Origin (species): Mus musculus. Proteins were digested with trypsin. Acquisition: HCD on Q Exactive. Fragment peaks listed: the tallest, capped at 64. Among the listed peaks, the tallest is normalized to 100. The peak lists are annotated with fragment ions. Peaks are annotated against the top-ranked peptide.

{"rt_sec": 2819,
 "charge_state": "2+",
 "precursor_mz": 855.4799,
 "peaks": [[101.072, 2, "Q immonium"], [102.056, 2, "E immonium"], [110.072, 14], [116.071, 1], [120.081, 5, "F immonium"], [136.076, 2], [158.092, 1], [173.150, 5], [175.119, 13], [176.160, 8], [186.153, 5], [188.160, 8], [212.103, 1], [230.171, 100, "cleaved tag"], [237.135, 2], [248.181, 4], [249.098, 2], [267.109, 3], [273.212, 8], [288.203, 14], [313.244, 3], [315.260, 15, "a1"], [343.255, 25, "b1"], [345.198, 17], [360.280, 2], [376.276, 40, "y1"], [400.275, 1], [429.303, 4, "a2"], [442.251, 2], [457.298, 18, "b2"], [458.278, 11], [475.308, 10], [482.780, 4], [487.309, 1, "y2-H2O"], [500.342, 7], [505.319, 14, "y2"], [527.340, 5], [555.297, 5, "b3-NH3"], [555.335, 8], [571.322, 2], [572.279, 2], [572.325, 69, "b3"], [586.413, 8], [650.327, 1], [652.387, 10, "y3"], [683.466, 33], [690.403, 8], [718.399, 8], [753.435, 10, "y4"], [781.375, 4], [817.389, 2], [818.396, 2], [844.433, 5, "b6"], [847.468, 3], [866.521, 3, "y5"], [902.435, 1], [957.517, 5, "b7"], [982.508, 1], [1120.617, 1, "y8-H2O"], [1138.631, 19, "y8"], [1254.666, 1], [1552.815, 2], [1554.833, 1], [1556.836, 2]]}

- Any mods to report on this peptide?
  Yes - a TMT 6/10/11-plex tag on the N-terminus and a TMT 6/10/11-plex tag on K11.

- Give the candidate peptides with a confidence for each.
  [TMT6plex]-LNDGSQITFEK[TMT6plex]
Confidence: 0.99
Probably mixed in: [TMT6plex]-DPIYPPDPPIK[TMT6plex] [z=2] - 442.25 is b2; 555.34 is b3; 586.41 is y3; 683.47 is y4; 718.40 is b4